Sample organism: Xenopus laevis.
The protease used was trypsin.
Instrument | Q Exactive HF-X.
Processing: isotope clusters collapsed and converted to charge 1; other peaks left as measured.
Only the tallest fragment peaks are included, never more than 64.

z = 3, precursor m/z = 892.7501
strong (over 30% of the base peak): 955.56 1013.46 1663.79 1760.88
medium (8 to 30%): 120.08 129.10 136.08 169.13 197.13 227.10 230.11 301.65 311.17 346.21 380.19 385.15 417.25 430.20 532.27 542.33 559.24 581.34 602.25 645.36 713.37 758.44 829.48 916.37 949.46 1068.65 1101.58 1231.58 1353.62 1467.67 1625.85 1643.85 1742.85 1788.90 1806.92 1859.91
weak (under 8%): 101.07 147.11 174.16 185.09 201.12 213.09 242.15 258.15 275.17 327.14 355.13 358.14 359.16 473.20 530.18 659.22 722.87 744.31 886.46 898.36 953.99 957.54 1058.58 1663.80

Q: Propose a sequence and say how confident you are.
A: {"TQEAEPEMPPYDETTQALIDAAQK": 0.99}

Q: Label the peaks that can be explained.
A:
1760.88: y16+
136.08: imm Y
602.25: internal-PPYDE
230.11: b2+
532.27: y5+
916.37: b8+
559.24: b5+
758.44: y7+
129.10: y1-H2O+
829.48: y8+
417.25: y4+
346.21: y3+
1742.85: y16-H2O+
645.36: y6+
430.20: b4+
473.20: internal-PPYD
1058.58: y10+
957.54: y9+
359.16: b3+
213.09: b2-NH3+
358.14: internal-PEM
275.17: y2+
101.07: imm Q
898.36: b8-H2O+
147.11: y1+
258.15: y2-NH3+

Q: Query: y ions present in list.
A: y1, y2, y3, y4, y5, y6, y7, y8, y9, y10 and y16.

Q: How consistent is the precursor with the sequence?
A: The m/z calculates to 892.7497, so the error is +0.5 ppm.

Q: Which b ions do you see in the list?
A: b2, b3, b4, b5 and b8.